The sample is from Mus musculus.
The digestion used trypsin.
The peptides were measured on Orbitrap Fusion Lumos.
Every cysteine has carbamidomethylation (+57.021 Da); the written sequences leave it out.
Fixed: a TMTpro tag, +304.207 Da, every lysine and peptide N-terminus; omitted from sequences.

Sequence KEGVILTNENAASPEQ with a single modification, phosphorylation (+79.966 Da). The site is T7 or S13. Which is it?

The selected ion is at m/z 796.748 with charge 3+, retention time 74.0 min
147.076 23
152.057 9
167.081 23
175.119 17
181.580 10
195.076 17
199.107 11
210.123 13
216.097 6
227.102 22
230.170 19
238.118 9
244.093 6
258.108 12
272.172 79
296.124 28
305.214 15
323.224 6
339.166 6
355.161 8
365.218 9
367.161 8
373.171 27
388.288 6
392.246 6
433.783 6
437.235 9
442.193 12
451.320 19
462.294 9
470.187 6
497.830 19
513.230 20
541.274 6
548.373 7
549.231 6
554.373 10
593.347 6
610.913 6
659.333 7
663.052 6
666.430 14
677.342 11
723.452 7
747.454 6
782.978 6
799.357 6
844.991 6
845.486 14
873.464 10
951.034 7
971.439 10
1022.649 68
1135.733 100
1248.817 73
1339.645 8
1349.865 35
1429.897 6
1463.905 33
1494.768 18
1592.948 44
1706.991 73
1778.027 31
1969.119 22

S13 accounts for b7 at 1349.865, b9 at 1592.948 and b10 at 1706.991, which T7 cannot do. S13 is the modified position, so the peptide reads KEGVILTNENAAS[Phospho]PEQ.

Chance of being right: 99%
Annotated peaks: y1 = 147.08 | int. PE-CO = 199.11 | int. TN = 216.10 | int. PE = 227.10 | int. NE = 244.09 | y2-H2O = 258.11 | whole tag = 305.21 | y3-H2O = 355.16 | y3 = 373.17 | b2++ = 433.78 | y4-H3PO4 = 442.19 | b3++ = 462.29 | y5-H3PO4 = 513.23 | b7-H2O++ = 666.43 | b8-H2O++ = 723.45 | b10-H2O++ = 844.99 | b10-NH3++ = 845.49 | b4 = 1022.65 | b5 = 1135.73 | b6 = 1248.82 | b7 = 1349.87 | b8 = 1463.91 | b9 = 1592.95 | b10 = 1706.99 | b11 = 1778.03